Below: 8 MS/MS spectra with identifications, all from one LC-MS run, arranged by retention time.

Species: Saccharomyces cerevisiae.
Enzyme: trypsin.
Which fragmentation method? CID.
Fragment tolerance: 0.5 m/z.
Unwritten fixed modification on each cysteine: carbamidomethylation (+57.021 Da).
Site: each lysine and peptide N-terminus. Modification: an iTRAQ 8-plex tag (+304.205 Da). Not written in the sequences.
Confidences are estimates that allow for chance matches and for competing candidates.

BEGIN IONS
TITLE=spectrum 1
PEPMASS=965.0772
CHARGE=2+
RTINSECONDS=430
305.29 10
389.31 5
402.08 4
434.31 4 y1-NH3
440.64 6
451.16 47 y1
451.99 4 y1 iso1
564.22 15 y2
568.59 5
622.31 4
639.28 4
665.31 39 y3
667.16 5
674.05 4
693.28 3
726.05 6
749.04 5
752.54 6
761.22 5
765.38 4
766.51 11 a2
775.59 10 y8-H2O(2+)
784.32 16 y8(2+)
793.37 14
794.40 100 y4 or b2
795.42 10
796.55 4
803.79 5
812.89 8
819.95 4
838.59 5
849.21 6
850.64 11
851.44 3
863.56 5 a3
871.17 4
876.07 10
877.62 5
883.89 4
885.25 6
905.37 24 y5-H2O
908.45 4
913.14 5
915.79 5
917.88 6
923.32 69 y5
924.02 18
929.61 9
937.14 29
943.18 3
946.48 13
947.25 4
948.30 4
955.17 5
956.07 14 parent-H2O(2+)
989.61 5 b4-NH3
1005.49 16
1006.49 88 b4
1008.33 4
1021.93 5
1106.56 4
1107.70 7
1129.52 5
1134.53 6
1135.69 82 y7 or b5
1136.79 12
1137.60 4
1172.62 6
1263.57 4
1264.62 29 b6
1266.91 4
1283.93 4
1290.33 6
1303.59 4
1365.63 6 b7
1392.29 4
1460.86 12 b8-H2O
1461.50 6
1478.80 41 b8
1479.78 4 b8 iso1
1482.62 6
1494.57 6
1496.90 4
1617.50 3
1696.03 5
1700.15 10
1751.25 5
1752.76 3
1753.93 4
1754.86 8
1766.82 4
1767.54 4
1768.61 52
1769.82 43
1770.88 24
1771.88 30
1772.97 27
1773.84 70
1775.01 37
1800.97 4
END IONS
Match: GKPDEETLK
Match confidence: high, 99%

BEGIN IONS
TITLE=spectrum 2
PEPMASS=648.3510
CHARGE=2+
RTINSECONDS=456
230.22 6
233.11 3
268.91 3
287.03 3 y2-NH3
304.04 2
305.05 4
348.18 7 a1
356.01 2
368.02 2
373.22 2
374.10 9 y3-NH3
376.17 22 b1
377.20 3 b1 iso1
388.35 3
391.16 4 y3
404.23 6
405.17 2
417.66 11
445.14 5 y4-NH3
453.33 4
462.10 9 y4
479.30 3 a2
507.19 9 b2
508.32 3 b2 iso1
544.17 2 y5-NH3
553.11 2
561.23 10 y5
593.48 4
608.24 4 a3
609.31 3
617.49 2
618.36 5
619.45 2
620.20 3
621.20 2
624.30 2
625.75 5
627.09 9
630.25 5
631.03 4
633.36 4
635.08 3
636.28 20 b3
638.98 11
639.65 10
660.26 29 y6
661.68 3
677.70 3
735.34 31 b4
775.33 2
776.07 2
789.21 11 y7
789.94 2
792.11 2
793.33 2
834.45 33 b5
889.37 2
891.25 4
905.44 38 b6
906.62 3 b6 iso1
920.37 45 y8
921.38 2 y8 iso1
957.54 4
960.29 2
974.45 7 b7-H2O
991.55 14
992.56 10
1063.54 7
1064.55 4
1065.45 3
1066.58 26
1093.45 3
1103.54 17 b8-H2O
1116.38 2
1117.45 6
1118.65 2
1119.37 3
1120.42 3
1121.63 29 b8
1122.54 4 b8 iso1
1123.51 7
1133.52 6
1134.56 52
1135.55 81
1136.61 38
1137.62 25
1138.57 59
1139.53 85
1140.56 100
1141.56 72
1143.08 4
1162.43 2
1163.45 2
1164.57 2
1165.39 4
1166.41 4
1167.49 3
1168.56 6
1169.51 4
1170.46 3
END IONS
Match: AMEVVASER
Match confidence: high, 99%

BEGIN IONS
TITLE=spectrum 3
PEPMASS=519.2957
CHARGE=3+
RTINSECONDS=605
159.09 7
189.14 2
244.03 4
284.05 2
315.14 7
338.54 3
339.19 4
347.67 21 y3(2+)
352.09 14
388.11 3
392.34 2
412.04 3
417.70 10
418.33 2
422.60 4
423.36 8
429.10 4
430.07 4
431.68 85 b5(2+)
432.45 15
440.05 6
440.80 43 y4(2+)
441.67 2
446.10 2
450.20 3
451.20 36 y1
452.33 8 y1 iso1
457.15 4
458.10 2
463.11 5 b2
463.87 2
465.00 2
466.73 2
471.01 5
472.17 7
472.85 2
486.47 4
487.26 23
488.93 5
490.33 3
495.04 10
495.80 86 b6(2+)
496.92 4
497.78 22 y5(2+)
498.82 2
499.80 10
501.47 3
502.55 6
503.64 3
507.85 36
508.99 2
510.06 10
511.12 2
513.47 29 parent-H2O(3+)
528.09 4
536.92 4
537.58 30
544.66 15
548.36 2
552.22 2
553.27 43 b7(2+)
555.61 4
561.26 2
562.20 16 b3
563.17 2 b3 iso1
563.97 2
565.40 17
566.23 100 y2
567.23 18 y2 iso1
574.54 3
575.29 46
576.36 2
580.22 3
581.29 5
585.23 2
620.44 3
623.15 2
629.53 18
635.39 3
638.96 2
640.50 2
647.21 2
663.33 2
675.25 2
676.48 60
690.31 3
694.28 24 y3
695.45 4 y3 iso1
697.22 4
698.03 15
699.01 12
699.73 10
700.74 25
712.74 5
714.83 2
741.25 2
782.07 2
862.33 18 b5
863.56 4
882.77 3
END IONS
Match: SAVNWQDK
Match confidence: high, 99%

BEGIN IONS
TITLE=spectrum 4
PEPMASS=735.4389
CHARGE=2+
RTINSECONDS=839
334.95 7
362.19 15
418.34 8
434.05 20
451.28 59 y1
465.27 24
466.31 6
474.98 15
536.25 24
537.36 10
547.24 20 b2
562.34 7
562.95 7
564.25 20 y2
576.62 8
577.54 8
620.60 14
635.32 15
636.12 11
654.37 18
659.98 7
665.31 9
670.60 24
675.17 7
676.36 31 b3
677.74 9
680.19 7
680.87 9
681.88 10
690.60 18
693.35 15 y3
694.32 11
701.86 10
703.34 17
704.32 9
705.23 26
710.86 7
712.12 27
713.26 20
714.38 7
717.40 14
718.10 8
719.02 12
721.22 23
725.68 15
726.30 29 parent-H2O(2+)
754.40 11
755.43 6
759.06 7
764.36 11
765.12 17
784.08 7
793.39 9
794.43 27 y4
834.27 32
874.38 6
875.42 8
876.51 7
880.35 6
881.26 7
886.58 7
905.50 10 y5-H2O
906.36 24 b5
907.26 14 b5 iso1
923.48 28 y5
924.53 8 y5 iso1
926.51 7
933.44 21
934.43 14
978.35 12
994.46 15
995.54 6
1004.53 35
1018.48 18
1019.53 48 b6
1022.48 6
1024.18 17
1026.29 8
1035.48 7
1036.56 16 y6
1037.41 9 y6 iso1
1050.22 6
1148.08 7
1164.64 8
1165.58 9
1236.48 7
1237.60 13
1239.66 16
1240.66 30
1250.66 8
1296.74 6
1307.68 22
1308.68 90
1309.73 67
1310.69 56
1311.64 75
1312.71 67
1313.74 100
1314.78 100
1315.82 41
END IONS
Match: EIETELK
Match confidence: fairly high, 90%

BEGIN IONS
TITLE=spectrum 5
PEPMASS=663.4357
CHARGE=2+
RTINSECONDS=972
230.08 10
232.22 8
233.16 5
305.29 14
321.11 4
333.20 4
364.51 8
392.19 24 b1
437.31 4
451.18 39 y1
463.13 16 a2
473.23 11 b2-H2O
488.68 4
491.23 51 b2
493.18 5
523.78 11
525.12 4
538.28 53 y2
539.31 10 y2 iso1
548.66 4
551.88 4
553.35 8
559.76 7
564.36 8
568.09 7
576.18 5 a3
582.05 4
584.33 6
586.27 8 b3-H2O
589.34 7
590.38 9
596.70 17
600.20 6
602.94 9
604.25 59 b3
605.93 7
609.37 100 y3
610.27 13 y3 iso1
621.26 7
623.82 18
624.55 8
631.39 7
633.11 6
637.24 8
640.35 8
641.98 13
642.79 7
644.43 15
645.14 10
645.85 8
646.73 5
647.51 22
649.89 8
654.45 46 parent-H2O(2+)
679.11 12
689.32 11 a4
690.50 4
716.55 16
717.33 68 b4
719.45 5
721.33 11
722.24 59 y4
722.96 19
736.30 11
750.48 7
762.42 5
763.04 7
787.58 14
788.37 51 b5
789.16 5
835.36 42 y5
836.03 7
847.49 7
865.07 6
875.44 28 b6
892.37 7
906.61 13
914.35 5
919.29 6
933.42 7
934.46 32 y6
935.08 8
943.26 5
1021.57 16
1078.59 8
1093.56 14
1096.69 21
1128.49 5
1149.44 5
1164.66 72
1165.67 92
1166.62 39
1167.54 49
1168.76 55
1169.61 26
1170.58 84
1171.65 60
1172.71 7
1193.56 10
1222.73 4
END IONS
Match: SVLLASK
Match confidence: high, 99%

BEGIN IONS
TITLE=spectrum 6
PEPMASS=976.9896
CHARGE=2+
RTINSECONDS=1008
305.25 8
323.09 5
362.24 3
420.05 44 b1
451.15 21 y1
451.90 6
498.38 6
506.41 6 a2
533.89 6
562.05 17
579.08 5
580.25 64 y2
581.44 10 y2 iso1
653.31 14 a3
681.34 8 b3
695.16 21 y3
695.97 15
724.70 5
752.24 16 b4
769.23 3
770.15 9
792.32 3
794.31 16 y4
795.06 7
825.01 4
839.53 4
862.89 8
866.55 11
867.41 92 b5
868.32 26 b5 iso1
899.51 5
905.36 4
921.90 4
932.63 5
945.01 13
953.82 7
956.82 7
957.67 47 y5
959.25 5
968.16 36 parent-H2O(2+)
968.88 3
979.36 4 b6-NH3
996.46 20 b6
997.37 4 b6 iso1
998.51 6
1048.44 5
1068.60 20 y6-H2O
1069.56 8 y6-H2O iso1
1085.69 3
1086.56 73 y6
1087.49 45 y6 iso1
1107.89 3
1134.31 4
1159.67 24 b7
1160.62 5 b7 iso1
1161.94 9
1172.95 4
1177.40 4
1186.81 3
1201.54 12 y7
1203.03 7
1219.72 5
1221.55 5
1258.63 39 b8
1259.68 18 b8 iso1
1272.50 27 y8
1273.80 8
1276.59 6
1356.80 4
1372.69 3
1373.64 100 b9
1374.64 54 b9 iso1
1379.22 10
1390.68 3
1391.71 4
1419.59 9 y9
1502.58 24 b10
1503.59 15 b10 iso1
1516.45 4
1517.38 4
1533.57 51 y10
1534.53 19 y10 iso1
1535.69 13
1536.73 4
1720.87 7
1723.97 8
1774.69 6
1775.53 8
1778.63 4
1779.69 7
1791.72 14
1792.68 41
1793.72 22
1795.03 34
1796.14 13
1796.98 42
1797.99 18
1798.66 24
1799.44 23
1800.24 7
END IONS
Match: DNFADEYVDEK
Match confidence: high, 99%

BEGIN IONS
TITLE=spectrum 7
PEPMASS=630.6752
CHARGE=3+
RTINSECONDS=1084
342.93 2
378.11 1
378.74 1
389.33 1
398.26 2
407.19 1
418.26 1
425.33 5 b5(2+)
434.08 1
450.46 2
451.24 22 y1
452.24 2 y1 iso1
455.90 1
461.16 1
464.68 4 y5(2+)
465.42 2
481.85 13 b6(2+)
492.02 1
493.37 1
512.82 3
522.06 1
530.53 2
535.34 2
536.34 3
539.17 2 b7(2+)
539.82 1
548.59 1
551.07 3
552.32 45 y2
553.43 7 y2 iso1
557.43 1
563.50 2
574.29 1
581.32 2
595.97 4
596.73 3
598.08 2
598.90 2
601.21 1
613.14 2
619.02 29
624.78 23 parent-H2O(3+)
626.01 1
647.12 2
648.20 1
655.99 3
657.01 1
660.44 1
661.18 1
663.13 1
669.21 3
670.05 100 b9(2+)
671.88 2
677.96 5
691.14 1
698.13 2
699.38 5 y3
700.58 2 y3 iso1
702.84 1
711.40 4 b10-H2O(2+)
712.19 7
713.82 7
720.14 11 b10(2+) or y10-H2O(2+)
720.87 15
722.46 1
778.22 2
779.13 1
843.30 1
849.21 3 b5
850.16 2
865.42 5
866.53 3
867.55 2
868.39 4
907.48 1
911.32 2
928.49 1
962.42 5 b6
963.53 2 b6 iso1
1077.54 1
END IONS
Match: ETQDALDNFTK
Match confidence: high, 99%

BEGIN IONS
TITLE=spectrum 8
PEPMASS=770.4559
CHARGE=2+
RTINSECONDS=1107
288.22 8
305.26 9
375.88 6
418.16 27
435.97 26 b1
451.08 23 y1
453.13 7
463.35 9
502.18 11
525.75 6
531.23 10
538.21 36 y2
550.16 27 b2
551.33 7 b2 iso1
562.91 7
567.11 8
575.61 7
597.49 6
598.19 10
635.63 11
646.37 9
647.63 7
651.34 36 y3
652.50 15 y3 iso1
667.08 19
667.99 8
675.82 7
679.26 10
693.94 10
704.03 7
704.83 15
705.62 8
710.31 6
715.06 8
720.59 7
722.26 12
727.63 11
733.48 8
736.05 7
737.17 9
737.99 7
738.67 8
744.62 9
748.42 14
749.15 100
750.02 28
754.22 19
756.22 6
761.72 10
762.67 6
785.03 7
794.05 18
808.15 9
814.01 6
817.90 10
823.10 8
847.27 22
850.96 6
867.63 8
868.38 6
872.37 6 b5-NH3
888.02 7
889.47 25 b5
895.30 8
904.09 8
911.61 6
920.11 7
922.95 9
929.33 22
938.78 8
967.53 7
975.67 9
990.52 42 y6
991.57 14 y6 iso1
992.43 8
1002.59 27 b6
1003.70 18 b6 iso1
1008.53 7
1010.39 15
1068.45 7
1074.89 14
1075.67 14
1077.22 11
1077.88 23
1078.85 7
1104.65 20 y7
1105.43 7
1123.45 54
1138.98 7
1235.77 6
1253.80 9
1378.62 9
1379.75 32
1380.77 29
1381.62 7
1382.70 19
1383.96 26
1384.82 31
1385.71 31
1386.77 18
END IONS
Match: MNPEIISK
Match confidence: fairly high, 95%